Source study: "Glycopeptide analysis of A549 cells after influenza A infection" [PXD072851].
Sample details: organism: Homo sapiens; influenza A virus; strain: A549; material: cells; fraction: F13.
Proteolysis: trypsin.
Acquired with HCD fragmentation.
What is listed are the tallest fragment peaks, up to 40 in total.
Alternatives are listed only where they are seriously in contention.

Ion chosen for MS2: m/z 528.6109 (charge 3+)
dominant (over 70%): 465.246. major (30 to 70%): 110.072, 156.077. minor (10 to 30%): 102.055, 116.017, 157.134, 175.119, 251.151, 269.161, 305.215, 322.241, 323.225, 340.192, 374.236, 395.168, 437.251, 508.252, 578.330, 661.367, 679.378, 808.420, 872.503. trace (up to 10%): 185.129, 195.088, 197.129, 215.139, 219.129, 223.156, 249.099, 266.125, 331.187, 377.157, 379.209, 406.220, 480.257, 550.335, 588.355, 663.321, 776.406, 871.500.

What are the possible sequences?
[TMTpro]-C[Carbamidomethyl]ITELEQHLH - 99%

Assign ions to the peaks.
imm(E) (102.06) | imm(H) (110.07) | y1 (156.08) | int IT-H2O (197.13) | int IT (215.14) | y2-H2O (251.15) | int QH (266.13) | y2 (269.16) | intact tag (305.22) | int EQH-H2O (377.16) | int QHL (379.21) | int EQH (395.17) | y3 (406.22) | a1 (437.25) | b1 (465.25) | int LEQH (508.25) | a2 (550.34) | b2 (578.33) | b3-H2O (661.37) | y5 (663.32) | b3 (679.38) | y6 (776.41) | b4 (808.42)

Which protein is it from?
CCR4-NOT transcription complex subunit 1 (CNOT1, A5YKK6, Homo sapiens), residues 1615 to 1624.

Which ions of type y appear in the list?
y1, y2, y3, y5 and y6.

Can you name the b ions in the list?
b1, b2, b3 and b4.